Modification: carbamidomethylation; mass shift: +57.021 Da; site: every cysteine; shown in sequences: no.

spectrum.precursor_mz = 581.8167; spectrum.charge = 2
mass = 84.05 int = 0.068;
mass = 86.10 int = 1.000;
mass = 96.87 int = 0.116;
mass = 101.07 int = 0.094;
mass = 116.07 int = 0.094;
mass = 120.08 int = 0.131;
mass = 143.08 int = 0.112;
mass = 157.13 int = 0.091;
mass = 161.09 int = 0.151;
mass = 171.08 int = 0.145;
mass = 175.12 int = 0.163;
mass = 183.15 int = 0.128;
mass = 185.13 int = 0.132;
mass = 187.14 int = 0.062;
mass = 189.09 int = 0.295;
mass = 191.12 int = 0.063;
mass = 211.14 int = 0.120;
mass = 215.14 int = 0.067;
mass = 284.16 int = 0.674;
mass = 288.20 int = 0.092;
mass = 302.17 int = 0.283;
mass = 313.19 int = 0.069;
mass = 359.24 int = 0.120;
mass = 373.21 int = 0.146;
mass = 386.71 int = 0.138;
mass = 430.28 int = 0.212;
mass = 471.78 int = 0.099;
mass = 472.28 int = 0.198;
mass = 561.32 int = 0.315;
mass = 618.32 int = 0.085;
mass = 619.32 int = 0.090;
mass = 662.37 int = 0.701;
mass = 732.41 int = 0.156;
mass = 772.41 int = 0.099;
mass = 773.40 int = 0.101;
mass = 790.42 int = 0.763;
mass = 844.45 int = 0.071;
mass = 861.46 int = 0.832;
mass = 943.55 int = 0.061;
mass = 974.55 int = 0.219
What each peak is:
| m/z | ion |
|---|---|
| 175.12 | y1 +R |
| 288.20 | y2 +L |
| 359.24 | y3 +A |
| 430.28 | y4 +A |
| 561.32 | y5 +M |
| 662.37 | y6 +T |
| 790.42 | y7 +Q |
| 861.46 | y8 +A |
| 974.55 | y9 +L |
| 189.09 | b2 +ST |
| 302.17 | b3 +L |
| 373.21 | b4 +A |
| 772.41 | y7-H2O |
| 773.40 | y7-NH3 |
| 386.71 | y7-H2O^2 |
| 171.08 | b2-H2O |
| 284.16 | b3-H2O |
| 161.09 | a2 |
| 143.08 | int(AA) |
| 157.13 | int(LA-CO) |
| 185.13 | int(LA) |
| 187.14 | int(TL-CO) |
| 215.14 | int(TL) |
| 313.19 | int(LAQ) |
| 84.05 | imm. Q-NH3 |
| 86.10 | imm. L/I |
| 101.07 | imm. Q |
Best match: STLAQTMAALR (prob. 0.99)
Modifications: none | Elemental formula: C48H87N15O16S | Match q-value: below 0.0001 | Measured neutral mass: 1161.619 Da | Residues the ladder does not order: S1-T2

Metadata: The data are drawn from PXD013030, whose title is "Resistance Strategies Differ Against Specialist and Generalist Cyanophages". Experimental condition: organism: Synechococcus; treatment: cyanophage infection. Digested with trypsin. Note that the data were acquired on Q Exactive with HCD fragmentation.